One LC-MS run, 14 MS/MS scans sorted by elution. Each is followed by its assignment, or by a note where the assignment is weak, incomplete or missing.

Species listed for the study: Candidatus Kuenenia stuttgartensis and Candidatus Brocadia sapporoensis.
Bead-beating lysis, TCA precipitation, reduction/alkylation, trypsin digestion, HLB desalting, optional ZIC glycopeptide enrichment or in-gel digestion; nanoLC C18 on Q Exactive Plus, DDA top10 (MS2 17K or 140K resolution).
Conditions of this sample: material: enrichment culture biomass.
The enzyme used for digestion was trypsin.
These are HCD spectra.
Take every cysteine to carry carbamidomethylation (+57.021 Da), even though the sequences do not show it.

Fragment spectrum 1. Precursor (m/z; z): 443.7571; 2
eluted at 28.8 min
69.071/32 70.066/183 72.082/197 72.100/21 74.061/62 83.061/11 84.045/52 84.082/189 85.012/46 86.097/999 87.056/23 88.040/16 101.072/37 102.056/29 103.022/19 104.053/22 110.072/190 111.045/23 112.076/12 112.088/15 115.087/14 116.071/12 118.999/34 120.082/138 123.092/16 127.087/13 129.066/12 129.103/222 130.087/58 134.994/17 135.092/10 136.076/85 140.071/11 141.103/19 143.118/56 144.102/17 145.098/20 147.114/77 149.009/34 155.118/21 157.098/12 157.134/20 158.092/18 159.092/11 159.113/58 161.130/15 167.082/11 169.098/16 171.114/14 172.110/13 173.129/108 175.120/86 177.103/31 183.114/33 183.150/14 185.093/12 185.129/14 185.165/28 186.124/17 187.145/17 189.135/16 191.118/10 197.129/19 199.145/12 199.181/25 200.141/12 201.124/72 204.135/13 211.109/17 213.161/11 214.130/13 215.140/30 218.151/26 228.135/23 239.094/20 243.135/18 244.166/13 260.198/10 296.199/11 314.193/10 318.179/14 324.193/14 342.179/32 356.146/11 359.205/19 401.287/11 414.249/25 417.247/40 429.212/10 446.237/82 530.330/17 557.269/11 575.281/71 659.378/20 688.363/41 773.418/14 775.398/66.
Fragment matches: immonium V 72.082; immonium E-H2O 84.045; immonium L/I 86.097; immonium N 87.056; immonium E 102.056; immonium R-NH3 112.088; y1-NH3 158.092; y1 175.120; a2 200.141; b2-NH3 211.109; b2 228.135; y2 318.179; y3 417.247; y4 530.330; y5 659.378; y6 773.418
Leading candidate: LNEIVE[Methyl]R
Confidence: favoured
Other contenders: n/a

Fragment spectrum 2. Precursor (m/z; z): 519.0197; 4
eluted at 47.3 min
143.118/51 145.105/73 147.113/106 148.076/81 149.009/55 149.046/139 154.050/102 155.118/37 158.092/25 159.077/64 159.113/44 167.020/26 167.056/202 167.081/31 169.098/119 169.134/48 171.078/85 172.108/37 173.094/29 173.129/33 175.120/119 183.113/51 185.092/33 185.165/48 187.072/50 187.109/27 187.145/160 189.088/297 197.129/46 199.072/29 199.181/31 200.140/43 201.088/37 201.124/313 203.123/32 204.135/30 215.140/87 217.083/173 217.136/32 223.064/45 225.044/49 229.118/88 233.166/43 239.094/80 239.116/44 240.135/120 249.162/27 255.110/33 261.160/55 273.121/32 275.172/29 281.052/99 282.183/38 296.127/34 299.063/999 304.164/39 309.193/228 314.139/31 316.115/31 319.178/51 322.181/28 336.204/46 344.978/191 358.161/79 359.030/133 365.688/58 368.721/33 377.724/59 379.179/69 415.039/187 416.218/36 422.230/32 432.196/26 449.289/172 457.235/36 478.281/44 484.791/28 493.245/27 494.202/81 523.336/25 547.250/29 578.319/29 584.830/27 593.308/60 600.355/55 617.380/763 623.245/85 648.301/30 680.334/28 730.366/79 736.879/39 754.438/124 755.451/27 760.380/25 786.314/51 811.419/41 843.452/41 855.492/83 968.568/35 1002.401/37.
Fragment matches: y1-NH3 172.108; a2 189.088; b2-H2O 199.072; b2 217.083; internal-PAI 282.183; y5(2+) 309.193; internal-DAE 316.115; y2-NH3 319.178; y2 336.204; y6(2+) 377.724; internal-KGMD 432.196; y3 449.289; y8(2+) 484.791; y10(2+) 584.830; y5-NH3 600.355; y5 617.380; y6 754.438; y7 855.492; y8 968.568
Leading candidate: SEEKKGMDAELTHPAIFR[Methyl]
Confidence: outside chance
Other contenders: n/a

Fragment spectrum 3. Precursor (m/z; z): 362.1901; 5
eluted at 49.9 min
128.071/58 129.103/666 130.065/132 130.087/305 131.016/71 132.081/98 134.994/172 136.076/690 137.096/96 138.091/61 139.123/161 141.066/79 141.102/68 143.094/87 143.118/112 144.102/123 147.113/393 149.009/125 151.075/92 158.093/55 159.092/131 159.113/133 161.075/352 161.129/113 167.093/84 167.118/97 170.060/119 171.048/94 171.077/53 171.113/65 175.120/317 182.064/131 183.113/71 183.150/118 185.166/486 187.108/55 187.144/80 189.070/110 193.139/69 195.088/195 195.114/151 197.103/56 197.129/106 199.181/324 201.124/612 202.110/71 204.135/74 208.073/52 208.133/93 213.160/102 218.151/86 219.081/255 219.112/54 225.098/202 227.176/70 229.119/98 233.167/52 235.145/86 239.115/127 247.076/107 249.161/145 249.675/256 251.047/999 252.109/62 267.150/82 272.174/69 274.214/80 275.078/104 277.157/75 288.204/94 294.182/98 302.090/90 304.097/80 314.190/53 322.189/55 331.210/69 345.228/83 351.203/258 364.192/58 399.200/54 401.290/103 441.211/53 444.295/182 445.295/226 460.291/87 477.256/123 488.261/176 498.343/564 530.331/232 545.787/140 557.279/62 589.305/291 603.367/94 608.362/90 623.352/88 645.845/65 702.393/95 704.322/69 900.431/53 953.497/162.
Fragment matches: y1-H2O 129.103; y1-NH3 130.087; y1 147.113; a2 185.166; b2 213.160; y2-NH3 277.157; y2 294.182; y3 351.203; y10(3+) 364.192; y9(2+) 477.256; y4 488.261; y10(2+) 545.787; y5 589.305; y12(2+) 645.845; y6 702.393; y9 953.497
Leading candidate: VLGMDLSHGGHLTHGFK at M+1
Confidence: secure
Other contenders: n/a

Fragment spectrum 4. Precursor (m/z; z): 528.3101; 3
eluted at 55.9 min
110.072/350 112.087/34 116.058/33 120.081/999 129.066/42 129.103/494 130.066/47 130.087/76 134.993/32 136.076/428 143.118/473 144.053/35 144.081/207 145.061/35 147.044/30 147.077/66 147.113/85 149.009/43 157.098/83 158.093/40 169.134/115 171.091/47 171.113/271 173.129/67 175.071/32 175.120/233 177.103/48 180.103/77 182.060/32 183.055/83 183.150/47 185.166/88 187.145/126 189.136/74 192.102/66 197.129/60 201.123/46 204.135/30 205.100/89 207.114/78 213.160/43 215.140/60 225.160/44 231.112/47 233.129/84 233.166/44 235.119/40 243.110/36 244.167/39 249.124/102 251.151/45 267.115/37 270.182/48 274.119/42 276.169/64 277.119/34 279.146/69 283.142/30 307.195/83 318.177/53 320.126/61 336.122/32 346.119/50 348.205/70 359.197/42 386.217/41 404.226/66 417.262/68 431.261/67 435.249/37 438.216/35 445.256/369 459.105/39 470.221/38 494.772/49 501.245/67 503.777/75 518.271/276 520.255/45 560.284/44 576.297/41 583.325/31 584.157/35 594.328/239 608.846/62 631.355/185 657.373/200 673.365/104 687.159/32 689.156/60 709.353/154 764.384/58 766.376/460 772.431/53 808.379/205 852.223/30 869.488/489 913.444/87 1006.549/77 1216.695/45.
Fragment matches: immonium H 110.072; a2 143.118; b2 171.113; y1 189.136; b3 270.182; internal-PIH 348.205; y7(2+) 435.249; y3 445.256; y8-H2O(2+) 494.772; y8(2+) 503.777; y4 560.284; y10(2+) 608.846; y11(2+) 657.373; y5 673.365; y6 772.431; y7 869.488; y8 1006.549; y10 1216.695
Leading candidate: GIVPPIHPVIDQQR[Methyl]
Confidence: uncertain
Other contenders: GIVPPIHPVID[Methyl]QQR (outside chance)
Localization is not certain.

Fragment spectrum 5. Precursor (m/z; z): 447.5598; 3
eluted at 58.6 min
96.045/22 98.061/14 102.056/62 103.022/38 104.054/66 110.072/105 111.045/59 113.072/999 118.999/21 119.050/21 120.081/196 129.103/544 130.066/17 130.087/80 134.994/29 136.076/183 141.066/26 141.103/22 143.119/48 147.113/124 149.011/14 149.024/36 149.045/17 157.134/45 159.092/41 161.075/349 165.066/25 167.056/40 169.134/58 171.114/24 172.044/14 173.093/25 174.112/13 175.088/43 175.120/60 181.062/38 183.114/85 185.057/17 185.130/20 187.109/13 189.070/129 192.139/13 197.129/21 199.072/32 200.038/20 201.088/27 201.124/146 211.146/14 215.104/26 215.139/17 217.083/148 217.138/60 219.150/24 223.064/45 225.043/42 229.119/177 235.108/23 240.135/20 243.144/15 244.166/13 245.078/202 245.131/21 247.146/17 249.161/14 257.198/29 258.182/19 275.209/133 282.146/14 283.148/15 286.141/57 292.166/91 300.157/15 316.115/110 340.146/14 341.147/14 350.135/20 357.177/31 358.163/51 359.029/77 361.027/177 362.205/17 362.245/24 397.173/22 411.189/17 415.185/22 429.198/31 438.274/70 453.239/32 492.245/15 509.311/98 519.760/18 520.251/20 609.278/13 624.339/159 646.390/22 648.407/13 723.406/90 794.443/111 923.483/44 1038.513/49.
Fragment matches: immonium E 102.056; immonium M 104.054; y1-H2O 129.103; y1-NH3 130.087; immonium Y 136.076; y1 147.113; a2 161.075; b2 189.070; y2-H2O 257.198; y2-NH3 258.182; y2 275.209; internal-EAV-H2O 282.146; internal-AVD 286.141; internal-EAV 300.157; internal-DEA 316.115; internal-DAY 350.135; internal-AVDA 357.177; internal-LDE 358.163; y6(2+) 362.205; internal-DEAV 415.185; internal-LDEA 429.198; y3 438.274; y8-H2O(2+) 453.239; y4 509.311; y9(2+) 519.760; y5 624.339; y6 723.406; y7 794.443; y8 923.483; y9 1038.513
Leading candidate: GMLDEAVDAYKK at M+1
Confidence: secure
Other contenders: n/a

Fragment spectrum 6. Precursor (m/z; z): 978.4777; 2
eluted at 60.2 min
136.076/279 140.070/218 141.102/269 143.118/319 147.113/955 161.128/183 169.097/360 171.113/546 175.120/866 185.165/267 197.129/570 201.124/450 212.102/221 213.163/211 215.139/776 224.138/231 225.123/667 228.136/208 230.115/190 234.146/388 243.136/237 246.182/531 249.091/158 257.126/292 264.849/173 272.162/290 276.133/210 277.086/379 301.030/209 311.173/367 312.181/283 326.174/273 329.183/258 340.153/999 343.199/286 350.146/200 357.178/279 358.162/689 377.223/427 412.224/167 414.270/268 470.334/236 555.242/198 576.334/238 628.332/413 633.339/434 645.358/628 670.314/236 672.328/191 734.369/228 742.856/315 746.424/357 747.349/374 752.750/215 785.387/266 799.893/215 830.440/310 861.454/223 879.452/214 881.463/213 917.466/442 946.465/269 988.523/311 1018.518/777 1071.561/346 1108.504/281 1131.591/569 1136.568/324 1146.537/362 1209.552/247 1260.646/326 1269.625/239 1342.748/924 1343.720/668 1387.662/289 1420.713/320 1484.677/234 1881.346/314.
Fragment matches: y1 147.113; a2 215.139; b2-H2O 225.123; b2 243.136; y2 246.182; internal-GAQ 257.126; internal-DLP 326.174; b3-H2O 340.153; internal-PDH 350.146; b3 358.162; y3 377.223; y6 633.339; y13(2+) 742.856; y7 746.424; y9 988.523; y10-CH4SO 1071.561; y12 1387.662; y13-CH4SO 1420.713
Leading candidate: EIDLPDHM[Oxidation]QNIGAQMVK at M+1
Confidence: secure
Other contenders: n/a

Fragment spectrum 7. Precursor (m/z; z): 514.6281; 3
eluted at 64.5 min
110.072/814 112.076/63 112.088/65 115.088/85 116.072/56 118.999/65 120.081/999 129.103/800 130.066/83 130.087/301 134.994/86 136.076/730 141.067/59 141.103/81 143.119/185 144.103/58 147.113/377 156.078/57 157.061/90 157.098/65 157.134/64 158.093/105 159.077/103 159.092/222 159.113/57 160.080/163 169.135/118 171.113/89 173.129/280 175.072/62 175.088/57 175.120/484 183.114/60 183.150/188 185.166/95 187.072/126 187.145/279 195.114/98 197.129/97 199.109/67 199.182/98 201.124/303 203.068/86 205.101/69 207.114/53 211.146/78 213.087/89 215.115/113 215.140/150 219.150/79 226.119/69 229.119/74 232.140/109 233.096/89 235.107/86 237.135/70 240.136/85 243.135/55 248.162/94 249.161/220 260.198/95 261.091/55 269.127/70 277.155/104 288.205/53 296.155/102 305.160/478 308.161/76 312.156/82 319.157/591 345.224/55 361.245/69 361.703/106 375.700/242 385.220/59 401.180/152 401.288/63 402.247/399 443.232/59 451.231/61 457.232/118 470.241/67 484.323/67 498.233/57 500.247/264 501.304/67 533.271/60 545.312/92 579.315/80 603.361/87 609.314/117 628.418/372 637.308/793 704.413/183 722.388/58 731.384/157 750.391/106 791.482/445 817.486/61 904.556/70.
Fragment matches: immonium H 110.072; immonium R-NH3 112.088; immonium Y 136.076; y1-NH3 158.093; y1 175.120; y2-NH3 215.115; y2 232.140; b2-NH3 269.127; b5(2+) 319.157; y3 345.224; b6(2+) 375.700; y4-NH3 385.220; b3 401.180; y4 402.247; b7(2+) 457.232; b4 500.247; a5 609.314; y6 628.418; b5 637.308; b6 750.391; y7 791.482; y8 904.556
Leading candidate: ERDVHIYILGIGR at M+1
Confidence: secure
Other contenders: n/a

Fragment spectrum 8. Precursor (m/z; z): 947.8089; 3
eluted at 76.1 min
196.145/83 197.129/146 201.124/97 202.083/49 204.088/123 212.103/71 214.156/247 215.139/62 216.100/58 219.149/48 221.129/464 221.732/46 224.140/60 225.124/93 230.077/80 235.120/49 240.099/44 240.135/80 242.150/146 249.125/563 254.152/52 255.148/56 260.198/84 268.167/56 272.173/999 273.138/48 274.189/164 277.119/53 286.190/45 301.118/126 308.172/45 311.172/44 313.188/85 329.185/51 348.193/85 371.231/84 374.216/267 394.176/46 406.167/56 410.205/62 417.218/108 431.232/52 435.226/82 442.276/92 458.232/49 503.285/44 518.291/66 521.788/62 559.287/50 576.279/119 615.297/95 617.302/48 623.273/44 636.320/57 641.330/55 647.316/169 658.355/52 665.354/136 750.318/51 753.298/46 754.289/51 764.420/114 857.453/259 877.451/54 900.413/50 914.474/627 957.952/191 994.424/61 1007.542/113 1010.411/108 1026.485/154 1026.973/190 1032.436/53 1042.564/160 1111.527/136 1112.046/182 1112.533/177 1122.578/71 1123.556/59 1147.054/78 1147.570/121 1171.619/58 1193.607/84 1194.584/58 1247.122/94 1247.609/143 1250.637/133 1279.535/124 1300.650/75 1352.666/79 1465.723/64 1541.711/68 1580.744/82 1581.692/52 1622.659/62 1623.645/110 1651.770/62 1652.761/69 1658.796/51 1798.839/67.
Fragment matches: a2 221.129; internal-LAG 242.150; b2 249.125; internal-GPI 268.167; internal-GIH 308.172; internal-SLAG 329.185; b3 348.193; internal-VSLA 371.231; y3 374.216; b4-H2O 417.218; b4 435.226; y10(2+) 521.788; y5 576.279; y12-H2O(2+) 641.330; y6 647.316; b7-H2O 658.355; y8 857.453; y9 914.474; y18(2+) 957.952; y19(2+) 1026.485; y10 1042.564; y21(2+) 1111.527; y22(2+) 1147.054; y11 1171.619; y23-H2O(2+) 1194.584; y24(2+) 1247.122; b16-H2O 1651.770; b16-NH3 1652.761; b17 1798.839
Leading candidate: TFVSLAGIHGAEGWDQEKGPIASDAQR at M+1
Confidence: secure
Other contenders: n/a

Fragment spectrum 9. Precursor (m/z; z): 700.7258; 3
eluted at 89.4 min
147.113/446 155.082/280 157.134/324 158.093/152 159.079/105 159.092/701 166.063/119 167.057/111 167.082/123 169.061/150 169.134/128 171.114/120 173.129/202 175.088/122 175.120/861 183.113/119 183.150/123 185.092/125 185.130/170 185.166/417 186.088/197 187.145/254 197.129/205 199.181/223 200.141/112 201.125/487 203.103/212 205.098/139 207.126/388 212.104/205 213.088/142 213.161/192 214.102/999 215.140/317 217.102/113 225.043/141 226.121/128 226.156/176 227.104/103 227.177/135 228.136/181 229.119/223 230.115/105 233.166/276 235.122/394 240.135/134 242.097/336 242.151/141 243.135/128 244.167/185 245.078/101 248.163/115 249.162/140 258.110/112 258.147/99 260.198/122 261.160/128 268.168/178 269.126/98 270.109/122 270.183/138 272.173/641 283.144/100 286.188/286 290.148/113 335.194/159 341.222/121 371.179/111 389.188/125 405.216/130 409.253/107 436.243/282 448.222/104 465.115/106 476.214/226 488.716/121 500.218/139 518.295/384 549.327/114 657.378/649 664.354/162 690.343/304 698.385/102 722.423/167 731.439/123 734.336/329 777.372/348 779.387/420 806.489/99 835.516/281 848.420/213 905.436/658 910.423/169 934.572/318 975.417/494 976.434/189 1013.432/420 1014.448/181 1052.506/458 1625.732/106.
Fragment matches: y1-NH3 158.093; y1 175.120; y7(2+) 389.188; y3 405.216; b8-H2O(2+) 409.253; y4 518.295; y6 690.343; b7 722.423; y7 777.372; b8 835.516; y8 848.420; y9 905.436; b9 934.572; y10 1052.506
Leading candidate: KIPNPATIVIFGASGDLTER at M+1
Confidence: secure
Other contenders: n/a

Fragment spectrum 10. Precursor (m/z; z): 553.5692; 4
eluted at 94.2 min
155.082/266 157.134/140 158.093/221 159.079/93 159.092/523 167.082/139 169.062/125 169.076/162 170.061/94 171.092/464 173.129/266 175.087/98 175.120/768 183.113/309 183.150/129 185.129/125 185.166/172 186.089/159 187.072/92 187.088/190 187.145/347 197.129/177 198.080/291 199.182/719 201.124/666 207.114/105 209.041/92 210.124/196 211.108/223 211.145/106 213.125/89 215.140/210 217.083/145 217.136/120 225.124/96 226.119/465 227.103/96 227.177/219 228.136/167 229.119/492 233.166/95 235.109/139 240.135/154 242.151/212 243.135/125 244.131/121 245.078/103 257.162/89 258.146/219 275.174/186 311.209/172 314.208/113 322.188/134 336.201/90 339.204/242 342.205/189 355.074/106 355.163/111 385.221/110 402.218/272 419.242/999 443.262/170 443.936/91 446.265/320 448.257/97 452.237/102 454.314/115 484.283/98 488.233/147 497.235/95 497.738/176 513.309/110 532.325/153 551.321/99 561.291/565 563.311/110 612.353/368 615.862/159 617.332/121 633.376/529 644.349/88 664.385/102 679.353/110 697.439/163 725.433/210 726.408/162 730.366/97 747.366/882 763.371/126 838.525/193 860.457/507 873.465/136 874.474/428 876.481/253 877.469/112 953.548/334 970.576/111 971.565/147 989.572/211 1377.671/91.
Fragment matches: y1-NH3 158.093; y1 175.120; y3(2+) 210.124; internal-VTL 314.208; y2 322.188; internal-ILD 342.205; b3 385.221; y3-NH3 402.218; y3 419.242; y4 532.325; b5 612.353; y5 633.376; a6 697.439; b6 725.433; b7 838.525; b8 953.548
Leading candidate: IRDVQILDKYSFVTLPFR at M+1
Confidence: secure
Other contenders: n/a

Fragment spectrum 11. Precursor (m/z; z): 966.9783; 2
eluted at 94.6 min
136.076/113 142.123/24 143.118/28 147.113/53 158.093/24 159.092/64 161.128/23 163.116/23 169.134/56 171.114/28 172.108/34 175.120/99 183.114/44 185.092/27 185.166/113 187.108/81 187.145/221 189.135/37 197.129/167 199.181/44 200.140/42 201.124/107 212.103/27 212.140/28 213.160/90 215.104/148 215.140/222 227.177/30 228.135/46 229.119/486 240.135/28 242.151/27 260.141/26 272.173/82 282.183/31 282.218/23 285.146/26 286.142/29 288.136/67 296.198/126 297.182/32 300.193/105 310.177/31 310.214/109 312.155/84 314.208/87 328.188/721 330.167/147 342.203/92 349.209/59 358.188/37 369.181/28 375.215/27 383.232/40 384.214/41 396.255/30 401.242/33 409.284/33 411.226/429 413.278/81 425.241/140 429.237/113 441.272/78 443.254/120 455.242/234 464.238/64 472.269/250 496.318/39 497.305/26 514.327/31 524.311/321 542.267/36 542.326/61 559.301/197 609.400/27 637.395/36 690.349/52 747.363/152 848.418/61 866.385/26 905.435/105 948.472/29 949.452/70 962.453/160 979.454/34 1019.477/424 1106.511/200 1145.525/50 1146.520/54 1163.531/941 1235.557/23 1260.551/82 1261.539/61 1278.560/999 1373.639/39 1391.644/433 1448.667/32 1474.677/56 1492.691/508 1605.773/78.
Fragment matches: immonium W 159.092; y1-NH3 172.108; internal-SP 185.092; internal-VL-CO 185.166; internal-DV-CO 187.108; internal-LT-CO 187.145; y1 189.135; internal-LT-H2O 197.129; a2 201.124; internal-VL 213.160; internal-DV 215.104; internal-LT 215.140; b2 229.119; internal-IDG 286.142; internal-VLT-H2O 296.198; a3 300.193; b3-H2O 310.177; internal-TID-H2O 312.155; internal-VLT 314.208; b3 328.188; internal-TID 330.167; y2-NH3 358.188; y2 375.215; a4 413.278; internal-DVLT 429.237; b4 441.272; internal-LTID 443.254; y3-NH3 455.242; y3 472.269; a5 514.327; b5-H2O 524.311; b5 542.326; y4 559.301; b6-H2O 637.395; y6 747.363; y7 848.418; y8 905.435; y9 962.453; y10 1019.477; y11 1106.511; y12-H2O 1145.525; y12-H2O 13C 1146.520; y12 1163.531; y13-H2O 1260.551; y13-NH3 1261.539; y13 1278.560; y14-H2O 1373.639; y14 1391.644; y15-H2O 1474.677; y15 1492.691; y16 1605.773
Leading candidate: IDVLTIDGSGGGTGMSPWR[Methyl]
Confidence: probable
Other contenders: n/a

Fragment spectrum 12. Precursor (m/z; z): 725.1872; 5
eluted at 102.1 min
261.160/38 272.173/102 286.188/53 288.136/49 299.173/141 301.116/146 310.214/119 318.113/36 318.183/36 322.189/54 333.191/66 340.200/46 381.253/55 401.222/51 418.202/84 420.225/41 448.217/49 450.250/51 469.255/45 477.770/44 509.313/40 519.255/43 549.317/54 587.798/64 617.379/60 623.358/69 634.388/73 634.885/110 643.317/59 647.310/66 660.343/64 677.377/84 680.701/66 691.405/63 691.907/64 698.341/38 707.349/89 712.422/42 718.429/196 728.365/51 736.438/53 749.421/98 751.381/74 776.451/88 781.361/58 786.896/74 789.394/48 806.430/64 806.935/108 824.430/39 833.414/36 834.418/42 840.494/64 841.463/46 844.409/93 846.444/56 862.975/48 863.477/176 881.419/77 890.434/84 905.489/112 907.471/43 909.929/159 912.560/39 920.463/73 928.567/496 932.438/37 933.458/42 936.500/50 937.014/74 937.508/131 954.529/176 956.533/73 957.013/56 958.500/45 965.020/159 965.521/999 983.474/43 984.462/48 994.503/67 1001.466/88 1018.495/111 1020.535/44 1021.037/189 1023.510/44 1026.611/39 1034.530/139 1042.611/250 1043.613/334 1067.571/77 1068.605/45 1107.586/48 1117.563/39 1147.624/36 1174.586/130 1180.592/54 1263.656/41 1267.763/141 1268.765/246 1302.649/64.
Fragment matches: internal-IPV 310.214; internal-MDA 318.113; internal-PVLA 381.253; y4 418.202; b8-NH3(2+) 469.255; b8(2+) 477.770; internal-PVLAQ 509.313; y11(2+) 587.798; internal-PVLAQN 623.358; y6-NH3 643.317; y6 660.343; y13-NH3(2+) 707.349; b6 712.422; y14(2+) 751.381; y15(2+) 786.896; y7 789.394; b7 840.494; y16(2+) 844.409; y8 890.434; y17(2+) 909.929; b8-NH3 937.508; b8 954.529; y9-NH3 1001.466; y9 1018.495; y10 1117.563; y11 1174.586; y12 1302.649
Leading candidate: LIEKDIQNIPVLAQNIMDAAQQGVQTENKGEGR at M+1
Confidence: probable
Other contenders: n/a

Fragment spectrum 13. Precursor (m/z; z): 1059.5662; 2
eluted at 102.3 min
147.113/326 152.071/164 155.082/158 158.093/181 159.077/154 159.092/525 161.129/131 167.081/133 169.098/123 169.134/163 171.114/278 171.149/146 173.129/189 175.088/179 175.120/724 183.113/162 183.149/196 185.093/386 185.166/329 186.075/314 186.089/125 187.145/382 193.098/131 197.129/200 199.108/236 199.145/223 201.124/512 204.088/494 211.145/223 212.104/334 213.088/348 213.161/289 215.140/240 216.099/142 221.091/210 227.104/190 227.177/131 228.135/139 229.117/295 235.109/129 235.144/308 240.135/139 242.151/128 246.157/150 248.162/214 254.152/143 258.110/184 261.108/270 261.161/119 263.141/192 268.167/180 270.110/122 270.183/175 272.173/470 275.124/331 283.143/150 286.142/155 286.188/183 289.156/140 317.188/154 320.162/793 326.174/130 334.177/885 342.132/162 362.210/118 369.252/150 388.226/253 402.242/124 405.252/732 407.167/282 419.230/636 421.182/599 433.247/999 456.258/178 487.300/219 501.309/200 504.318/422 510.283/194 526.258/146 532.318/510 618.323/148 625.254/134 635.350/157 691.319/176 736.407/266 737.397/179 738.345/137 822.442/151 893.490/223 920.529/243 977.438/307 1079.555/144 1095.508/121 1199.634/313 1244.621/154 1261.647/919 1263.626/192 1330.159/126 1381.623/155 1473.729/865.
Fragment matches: -
Leading candidate: no reliable match

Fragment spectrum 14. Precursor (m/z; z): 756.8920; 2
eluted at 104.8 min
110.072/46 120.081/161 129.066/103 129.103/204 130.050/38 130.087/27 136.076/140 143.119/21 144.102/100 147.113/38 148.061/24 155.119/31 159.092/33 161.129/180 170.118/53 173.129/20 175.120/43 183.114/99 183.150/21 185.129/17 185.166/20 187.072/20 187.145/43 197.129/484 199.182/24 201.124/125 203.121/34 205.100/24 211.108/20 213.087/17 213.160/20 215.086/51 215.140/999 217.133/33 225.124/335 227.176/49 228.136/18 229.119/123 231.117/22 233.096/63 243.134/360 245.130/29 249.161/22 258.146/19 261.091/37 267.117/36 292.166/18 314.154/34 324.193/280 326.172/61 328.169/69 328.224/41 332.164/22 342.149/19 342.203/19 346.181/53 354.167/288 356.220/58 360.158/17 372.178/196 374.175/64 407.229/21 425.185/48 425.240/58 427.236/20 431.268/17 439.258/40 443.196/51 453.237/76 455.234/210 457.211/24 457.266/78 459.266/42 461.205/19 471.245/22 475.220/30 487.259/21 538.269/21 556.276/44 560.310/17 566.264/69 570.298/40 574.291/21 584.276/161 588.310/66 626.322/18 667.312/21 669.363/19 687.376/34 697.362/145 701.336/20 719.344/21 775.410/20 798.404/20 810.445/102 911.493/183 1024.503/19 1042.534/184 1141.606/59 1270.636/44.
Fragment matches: -
Leading candidate: not identified